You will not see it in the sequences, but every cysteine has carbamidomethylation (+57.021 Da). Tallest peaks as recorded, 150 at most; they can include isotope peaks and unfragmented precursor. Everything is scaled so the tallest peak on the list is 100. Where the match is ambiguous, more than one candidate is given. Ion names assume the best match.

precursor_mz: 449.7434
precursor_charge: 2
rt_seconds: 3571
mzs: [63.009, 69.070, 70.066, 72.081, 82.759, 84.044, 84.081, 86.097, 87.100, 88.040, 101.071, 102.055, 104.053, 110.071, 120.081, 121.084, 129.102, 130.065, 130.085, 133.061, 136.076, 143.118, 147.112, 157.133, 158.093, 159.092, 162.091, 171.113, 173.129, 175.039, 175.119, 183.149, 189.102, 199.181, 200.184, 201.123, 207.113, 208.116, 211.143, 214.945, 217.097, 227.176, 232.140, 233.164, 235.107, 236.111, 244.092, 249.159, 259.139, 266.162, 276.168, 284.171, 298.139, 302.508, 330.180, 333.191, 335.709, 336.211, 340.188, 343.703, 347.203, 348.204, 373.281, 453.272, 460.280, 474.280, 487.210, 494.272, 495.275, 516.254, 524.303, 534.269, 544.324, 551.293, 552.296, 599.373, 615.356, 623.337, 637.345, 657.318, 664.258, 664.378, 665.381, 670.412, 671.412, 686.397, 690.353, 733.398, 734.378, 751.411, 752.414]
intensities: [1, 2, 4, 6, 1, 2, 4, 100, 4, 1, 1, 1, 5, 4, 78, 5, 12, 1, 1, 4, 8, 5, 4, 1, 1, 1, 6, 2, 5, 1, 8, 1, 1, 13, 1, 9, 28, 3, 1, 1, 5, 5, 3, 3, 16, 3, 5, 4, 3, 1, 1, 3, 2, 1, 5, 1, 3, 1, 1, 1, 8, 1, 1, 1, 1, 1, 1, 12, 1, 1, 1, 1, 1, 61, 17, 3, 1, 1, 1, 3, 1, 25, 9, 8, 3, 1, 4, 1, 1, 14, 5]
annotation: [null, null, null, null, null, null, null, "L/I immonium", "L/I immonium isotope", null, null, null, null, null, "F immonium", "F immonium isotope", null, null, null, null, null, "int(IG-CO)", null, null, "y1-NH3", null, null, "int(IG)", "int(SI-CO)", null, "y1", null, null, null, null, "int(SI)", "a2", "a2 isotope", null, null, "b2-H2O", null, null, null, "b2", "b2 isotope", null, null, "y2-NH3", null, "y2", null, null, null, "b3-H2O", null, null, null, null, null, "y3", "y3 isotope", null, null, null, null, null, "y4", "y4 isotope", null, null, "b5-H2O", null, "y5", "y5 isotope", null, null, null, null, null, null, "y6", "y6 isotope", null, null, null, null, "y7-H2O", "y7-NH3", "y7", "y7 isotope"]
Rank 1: FSIGFATR
Certainty: 99%
Precursor error: +1.6 ppm
Share of listed intensity explained: 73%
Bonds covered: 7 of 7
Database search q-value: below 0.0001
Neutral mass: 897.472 Da

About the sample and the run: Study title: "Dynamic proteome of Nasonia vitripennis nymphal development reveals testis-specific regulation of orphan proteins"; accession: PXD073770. Sample organism: Nasonia vitripennis. The peptides come from proteins digested with trypsin. The spectra were recorded on Q Exactive HF.